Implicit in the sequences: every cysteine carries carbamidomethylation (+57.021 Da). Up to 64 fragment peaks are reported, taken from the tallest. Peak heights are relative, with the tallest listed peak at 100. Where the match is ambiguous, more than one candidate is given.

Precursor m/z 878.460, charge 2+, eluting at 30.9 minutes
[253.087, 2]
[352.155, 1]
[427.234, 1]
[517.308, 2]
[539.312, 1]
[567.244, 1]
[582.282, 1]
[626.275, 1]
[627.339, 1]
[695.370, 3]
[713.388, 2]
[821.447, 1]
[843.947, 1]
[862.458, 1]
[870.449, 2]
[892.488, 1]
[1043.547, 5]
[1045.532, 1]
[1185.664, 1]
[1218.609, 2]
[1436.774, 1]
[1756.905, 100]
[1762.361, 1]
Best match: APGSLLSSPNISDTLQR (confidence 60%)
Fragment matches:
[253.087, 2] [n/a]
[352.155, 1] [n/a]
[427.234, 1] [n/a]
[517.308, 2] [y4]
[539.312, 1] [b6]
[567.244, 1] [n/a]
[582.282, 1] [n/a]
[626.275, 1] [n/a]
[627.339, 1] [n/a]
[695.370, 3] [b8-H2O]
[713.388, 2] [b8]
[821.447, 1] [n/a]
[843.947, 1] [n/a]
[862.458, 1] [n/a]
[870.449, 2] [n/a]
[892.488, 1] [n/a]
[1043.547, 5] [y9]
[1045.532, 1] [n/a]
[1185.664, 1] [n/a]
[1218.609, 2] [n/a]
[1436.774, 1] [n/a]
[1756.905, 100] [n/a]
[1762.361, 1] [n/a]

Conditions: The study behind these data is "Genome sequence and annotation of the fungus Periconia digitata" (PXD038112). Sample source (organism): Periconia digitata. Sample conditions: strain: Y3 (CNCM I-4278); material: mycelium. Digestion was done with trypsin. Note that the instrument was timsTOF Pro.